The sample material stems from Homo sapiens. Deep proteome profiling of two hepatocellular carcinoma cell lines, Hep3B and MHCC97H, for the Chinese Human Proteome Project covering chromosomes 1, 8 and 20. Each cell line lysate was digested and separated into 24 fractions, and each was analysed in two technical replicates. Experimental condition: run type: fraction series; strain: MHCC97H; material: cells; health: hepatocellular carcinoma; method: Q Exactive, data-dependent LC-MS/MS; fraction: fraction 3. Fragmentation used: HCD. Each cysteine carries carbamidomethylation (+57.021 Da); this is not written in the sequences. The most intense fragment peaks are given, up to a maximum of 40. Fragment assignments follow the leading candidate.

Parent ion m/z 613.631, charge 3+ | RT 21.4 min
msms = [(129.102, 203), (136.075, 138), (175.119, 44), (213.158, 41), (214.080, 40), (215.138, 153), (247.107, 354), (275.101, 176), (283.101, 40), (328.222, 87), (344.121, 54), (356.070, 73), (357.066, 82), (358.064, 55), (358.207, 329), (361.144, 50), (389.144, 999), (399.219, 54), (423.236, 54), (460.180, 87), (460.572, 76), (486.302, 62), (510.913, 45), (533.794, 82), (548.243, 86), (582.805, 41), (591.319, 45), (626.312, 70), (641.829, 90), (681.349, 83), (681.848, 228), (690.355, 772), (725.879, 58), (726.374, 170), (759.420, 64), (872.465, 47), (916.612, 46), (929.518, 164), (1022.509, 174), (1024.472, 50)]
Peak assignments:
358.207 → y3
486.302 → y4
759.420 → y6
929.518 → y8
533.794 → y9++
641.829 → y11++
690.355 → y12++
725.879 → y13++
275.101 → b2
389.144 → b3
460.180 → b4
129.102 → y1-H2O
681.349 → y12-H2O++
681.848 → y12-NH3++
247.107 → a2
361.144 → a3
136.075 → Y immonium
Suggested sequence: (-17.03)-QYNAPTDHGLCIKPNK, probability 99%
Elemental formula: C80H123N23O25S
Explained intensity: 71%
Neutral mass: 1837.871 Da
Order taken from the database: Q1-Y2, T6-D7, G9-L10, C11-I12, P14-K16